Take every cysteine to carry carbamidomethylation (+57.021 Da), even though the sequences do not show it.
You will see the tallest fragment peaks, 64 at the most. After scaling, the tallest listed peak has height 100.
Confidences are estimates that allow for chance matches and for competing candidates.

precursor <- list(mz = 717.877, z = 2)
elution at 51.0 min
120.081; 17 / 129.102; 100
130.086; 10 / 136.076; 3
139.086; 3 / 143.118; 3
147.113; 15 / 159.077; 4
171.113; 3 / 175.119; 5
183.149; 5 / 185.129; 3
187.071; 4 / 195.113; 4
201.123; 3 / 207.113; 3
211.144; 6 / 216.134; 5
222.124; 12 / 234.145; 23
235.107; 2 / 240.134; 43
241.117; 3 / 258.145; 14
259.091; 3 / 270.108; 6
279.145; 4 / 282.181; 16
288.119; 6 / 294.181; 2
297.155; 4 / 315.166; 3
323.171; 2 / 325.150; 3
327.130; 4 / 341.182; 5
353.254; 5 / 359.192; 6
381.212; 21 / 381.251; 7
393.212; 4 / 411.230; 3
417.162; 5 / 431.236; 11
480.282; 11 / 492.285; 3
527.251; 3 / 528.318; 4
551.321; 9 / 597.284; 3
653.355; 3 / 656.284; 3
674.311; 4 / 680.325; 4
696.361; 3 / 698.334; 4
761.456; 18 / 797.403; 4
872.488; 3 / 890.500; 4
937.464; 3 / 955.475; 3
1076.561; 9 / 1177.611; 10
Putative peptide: EKTGEEPLAVFSK, firm
Mods: none; Formula: C64H103N15O22; Theoretical neutral mass: 1433.7402 Da; Explained intensity: 81%; Precursor neutral mass: 1433.739 Da; Residues the ladder does not order: G4-E5, P7-L8
Fragment annotation: F immonium (120.081) | y1-H2O (129.102) | y1-NH3 (130.086) | internal AV-CO (143.118) | y1 (147.113) | internal TG (159.077) | internal AV (171.113) | internal PL-CO (183.149) | internal LA (185.129) | internal GE (187.071) | internal FS-CO (207.113) | internal PL (211.144) | y2-H2O (216.134) | y2 (234.145) | internal FS (235.107) | b2-H2O (240.134) | b2-NH3 (241.117) | b2 (258.145) | internal EE (259.091) | internal TGE-H2O (270.108) | internal PLA (282.181) | internal TGE (288.119) | b3-H2O (341.182) | b3 (359.192) | y3 (381.212) | internal PLAV (381.251) | internal TGEE (417.162) | y4 (480.282) | b5-H2O (527.251) | internal PLAVF (528.318) | y5 (551.321) | y12^2 (653.355) | b6-H2O (656.284) | y7 (761.456) | y8-H2O (872.488) | y8 (890.500) | b9-H2O (937.464) | b9 (955.475) | y10 (1076.561) | y11 (1177.611)

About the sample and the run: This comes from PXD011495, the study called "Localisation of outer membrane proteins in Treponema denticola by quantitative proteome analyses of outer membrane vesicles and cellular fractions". Source species: Treponema denticola ATCC 35405. Sample details: strain: ATCC 35405. The protease here was trypsin. Spectrometer: Q Exactive.